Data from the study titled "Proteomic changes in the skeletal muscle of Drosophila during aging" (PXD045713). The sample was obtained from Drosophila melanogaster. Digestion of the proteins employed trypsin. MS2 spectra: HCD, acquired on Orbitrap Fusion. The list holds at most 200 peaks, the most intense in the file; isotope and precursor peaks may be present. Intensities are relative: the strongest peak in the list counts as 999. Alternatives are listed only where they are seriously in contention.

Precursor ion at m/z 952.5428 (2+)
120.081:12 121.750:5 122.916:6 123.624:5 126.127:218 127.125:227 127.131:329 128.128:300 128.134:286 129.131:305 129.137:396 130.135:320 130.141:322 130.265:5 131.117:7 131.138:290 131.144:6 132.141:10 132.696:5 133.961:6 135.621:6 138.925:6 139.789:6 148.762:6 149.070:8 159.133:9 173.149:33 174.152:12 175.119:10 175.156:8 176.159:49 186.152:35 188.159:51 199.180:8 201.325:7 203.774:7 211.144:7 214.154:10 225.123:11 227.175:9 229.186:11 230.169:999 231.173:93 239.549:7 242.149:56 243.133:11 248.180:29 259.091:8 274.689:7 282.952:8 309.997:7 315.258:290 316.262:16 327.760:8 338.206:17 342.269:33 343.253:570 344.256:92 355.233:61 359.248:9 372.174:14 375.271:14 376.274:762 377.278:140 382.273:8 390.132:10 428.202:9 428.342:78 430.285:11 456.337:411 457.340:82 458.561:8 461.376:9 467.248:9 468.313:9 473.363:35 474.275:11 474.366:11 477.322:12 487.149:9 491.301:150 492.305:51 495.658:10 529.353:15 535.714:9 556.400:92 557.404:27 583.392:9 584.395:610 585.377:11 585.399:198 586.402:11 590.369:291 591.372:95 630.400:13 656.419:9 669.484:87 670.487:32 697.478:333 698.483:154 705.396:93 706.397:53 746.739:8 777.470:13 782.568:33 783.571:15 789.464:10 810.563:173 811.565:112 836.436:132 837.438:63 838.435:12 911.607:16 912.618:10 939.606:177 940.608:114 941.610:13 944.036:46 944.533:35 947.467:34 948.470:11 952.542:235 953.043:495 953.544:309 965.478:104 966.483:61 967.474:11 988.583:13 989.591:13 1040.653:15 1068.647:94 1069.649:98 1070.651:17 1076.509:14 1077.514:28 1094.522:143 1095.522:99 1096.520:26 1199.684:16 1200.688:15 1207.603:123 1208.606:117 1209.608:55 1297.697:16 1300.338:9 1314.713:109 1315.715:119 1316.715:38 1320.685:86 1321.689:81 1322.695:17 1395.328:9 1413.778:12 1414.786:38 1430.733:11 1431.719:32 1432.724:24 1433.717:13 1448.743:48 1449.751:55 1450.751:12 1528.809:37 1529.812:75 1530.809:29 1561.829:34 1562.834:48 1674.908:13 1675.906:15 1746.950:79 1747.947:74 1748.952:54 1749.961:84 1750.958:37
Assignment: (tmt)-LLQLLEEMDVDK(tmt) [0.99]
Mods: a TMT 6/10/11-plex tag on the N-terminus and a TMT 6/10/11-plex tag on K12; Molecular formula: C79[13C]8H148N16[15N]2O26S; Calculated monoisotopic mass: 1903.0742 Da; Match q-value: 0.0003; From protein: Nuclear pore complex protein Nup205 (Nup205, Q8IQV9); Location: 204-215; Order taken from the database: none
Peak identities: 376.274 -> y1 +K(tmt) | 491.301 -> y2 +D | 590.369 -> y3 +V | 705.396 -> y4 +D | 836.436 -> y5 +M | 965.478 -> y6 +E | 1094.522 -> y7 +E | 1207.603 -> y8 +L | 1320.685 -> y9 +L | 1448.743 -> y10 +Q | 1561.829 -> y11 +L | 343.253 -> b1 +(tmt)-L | 456.337 -> b2 +L | 584.395 -> b3 +Q | 697.478 -> b4 +L | 810.563 -> b5 +L | 939.606 -> b6 +E | 1068.647 -> b7 +E | 1199.684 -> b8 +M | 1314.713 -> b9 +D | 1413.778 -> b10 +V | 1528.809 -> b11 +D | 359.248 -> y1-NH3 | 474.275 -> y2-NH3 | 947.467 -> y6-H2O | 1076.509 -> y7-H2O | 1430.733 -> y10-H2O | 1431.719 -> y10-NH3 | 1297.697 -> b9-NH3 | 315.258 -> a1 | 428.342 -> a2 | 556.400 -> a3 | 669.484 -> a4 | 782.568 -> a5 | 911.607 -> a6 | 1040.653 -> a7 | 944.036 -> precursor-NH3²⁺ | 952.542 -> precursor²⁺ | 199.180 -> internal LL-CO | 214.154 -> internal LQ-CO | 225.123 -> internal LE-H2O | 227.175 -> internal LL | 242.149 -> internal LQ | 243.133 -> internal LE | 259.091 -> internal EE | 355.233 -> internal LQL | 372.174 -> internal LEE | 390.132 -> internal EEM | 468.313 -> internal LQLL | 230.169 -> tag ion | 126.127 -> reporter ion | 127.125 -> reporter ion | 127.131 -> reporter ion | 128.128 -> reporter ion | 128.134 -> reporter ion | 129.131 -> reporter ion | 129.137 -> reporter ion | 130.135 -> reporter ion | 130.141 -> reporter ion | 131.138 -> reporter ion | 131.144 -> reporter ion | 132.141 -> reporter ion+i | 231.173 -> tag ion+i | 316.262 -> a1+i | 344.256 -> b1+i | 377.278 -> y1+i | 457.340 -> b2+i | 492.305 -> y2+i | 557.404 -> a3+i | 585.399 -> b3+i | 586.402 -> b3+2i | 591.372 -> y3+i | 670.487 -> a4+i | 698.483 -> b4+i | 706.397 -> y4+i | 783.571 -> a5+i | 811.565 -> b5+i | 837.438 -> y5+i | 838.435 -> y5+2i | 912.618 -> a6+i | 940.608 -> b6+i | 941.610 -> b6+2i | 944.533 -> precursor-NH3²⁺+i | 948.470 -> y6-H2O+i | 953.043 -> precursor²⁺+i | 953.544 -> precursor²⁺+2i | 966.483 -> y6+i | 1069.649 -> b7+i | 1070.651 -> b7+2i | 1095.522 -> y7+i | 1096.520 -> y7+2i | 1200.688 -> b8+i | 1208.606 -> y8+i | 1209.608 -> y8+2i | 1315.715 -> b9+i | 1316.715 -> b9+2i | 1321.689 -> y9+i | 1322.695 -> y9+2i | 1432.724 -> y10-NH3+i | 1433.717 -> y10-NH3+2i | 1449.751 -> y10+i | 1450.751 -> y10+2i | 1562.834 -> y11+i